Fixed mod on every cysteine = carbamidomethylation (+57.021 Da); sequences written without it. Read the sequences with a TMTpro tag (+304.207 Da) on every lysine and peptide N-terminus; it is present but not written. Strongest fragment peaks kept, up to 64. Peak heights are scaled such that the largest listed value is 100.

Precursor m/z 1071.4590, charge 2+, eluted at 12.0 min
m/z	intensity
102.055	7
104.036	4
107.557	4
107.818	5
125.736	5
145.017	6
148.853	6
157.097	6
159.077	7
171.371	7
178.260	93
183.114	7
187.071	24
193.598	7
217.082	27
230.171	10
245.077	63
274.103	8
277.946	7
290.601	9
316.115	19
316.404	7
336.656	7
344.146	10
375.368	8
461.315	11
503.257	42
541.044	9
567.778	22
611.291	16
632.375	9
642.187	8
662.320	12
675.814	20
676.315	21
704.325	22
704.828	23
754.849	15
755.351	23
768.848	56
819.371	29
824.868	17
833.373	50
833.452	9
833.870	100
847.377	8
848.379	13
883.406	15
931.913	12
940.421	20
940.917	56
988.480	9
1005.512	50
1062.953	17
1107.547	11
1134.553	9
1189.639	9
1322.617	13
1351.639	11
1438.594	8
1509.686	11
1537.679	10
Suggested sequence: RGGGSGGGDESEGEEVDED 0.99
Modifications: only the fixed ones
Mass error: +3.8 ppm
Share of listed intensity explained: 55%
Cleavages seen: 11 of 18
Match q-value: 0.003
Protein: Transcriptional regulator protein Pur-beta (Purb, O35295)
Protein positions: 306-324
Organism: Mus musculus
Order not shown by the fragments: S5-G7, G8-D9, V16-D17, E18-D19
Assignments:
- 461.315: b1
- 632.375: b4
- 833.452: b7
- 1005.512: b9
- 503.257: b9^2
- 1134.553: b10
- 567.778: b10^2
- 611.291: b11^2
- 675.814: b12^2
- 704.325: b13^2
- 768.848: b14^2
- 833.373: b15^2
- 940.421: b17^2
- 245.077: y2-H2O
- 988.480: b9-NH3
- 824.868: b15-NH3^2
- 931.913: b17-NH3^2
- 1062.953: p-NH3^2
- 274.103: internal SEG
- 316.115: internal EGE
- 344.146: internal EVD
- 102.055: immonium E
- 676.315: b12^2 13C
- 704.828: b13^2 13C
- 833.870: b15^2 13C

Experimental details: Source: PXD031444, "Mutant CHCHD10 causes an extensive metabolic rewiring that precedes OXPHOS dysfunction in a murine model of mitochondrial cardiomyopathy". The sample was prepared from Mus musculus. Sample conditions: material: heart. The digest was prepared with trypsin. Note that the data were acquired on Orbitrap Fusion Lumos with HCD fragmentation.